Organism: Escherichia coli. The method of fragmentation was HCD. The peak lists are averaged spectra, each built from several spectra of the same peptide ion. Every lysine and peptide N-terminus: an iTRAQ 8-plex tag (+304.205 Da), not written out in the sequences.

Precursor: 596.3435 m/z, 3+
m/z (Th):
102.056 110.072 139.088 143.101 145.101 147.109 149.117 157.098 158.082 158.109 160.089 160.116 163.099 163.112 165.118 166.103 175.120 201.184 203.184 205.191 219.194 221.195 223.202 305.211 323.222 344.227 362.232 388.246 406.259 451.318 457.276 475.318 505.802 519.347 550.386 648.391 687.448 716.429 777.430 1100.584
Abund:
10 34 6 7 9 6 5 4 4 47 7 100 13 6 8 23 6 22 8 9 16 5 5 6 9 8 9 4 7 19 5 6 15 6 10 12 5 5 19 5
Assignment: TLEEPPEHVK
Estimated confidence: confident, 99%
Modified residues: only the fixed ones; Bonds covered: 8 of 9; Protein: DNA polymerase III subunit tau (dnaX, P06710); Species: Escherichia coli; Stretches of unproven order: P6-E7
What each peak is: 102.056 (immonium E); 110.072 (immonium H); 305.211 (intact tag); 344.227 (y3²⁺); 406.259 (b1); 451.318 (y1); 457.276 (y5²⁺); 505.802 (y6²⁺); 519.347 (b2); 550.386 (y2); 648.391 (b3); 687.448 (y3); 777.430 (b4); 1100.584 (b7)